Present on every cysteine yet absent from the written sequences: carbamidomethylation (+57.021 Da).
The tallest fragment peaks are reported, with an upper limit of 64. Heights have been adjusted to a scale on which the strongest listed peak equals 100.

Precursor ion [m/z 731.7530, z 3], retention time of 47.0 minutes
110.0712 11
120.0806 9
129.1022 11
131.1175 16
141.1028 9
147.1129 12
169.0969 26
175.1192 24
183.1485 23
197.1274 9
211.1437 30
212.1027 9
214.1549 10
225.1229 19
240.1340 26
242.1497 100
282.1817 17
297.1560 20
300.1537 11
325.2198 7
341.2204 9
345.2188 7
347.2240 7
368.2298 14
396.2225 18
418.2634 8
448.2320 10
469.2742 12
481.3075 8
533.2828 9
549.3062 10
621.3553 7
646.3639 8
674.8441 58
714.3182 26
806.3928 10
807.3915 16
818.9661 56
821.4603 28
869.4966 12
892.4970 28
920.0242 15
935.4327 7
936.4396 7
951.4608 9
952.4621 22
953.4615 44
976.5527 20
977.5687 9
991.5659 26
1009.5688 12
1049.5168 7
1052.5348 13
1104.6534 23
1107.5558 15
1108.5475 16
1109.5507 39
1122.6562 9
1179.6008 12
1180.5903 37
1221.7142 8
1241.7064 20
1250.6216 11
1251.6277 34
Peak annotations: 110.07 [immonium H], 175.12 [y1], 214.15 [a2], 225.12 [b2-17], 242.15 [b2], 300.15 [internal TTP], 345.22 [y3], 396.22 [internal PGAGL], 533.28 [internal PGAGLH], 621.36 [y11^2], 818.97 [y16^2], 821.46 [y7], 869.50 [y17^2], 892.50 [y8], 920.02 [y18^2], 976.55 [y19^2], 991.57 [y9], 1104.65 [y10], 1241.71 [y11]
Rank 1: LQITTPGAGLHLVAPHLEGIR - 99%
Modifications: none; Monoisotopic mass: 2192.2430 Da; Error: -2.6 ppm; Matched intensity: 38%; Bonds covered: 11 of 20; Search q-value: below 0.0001; Source protein: Zinc finger protein 185 with LIM domain (ZNF185, A0A3Q1MPD6); Protein positions: 253-273; Organism: Bos taurus; Precursor neutral mass: 2192.237 Da; Order not shown by the fragments: L1-Q2, P6-L10, P15-E18, G19-I20
Probable co-eluting peptide: LQVLGEGLLAPQPK, 2+, precursor 731.93. Ions: 147.11 [y1], 341.22 [b3], 469.27 [y4], 1009.57 [y10], 1122.66 [y11], 1221.71 [y12]

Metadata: The sample material stems from Bos taurus. Recorded for this sample: strain: Holstein; material: rumen epithelium. The peptides result from digestion with trypsin. The instrument was Q Exactive HF, and the fragmentation method was HCD.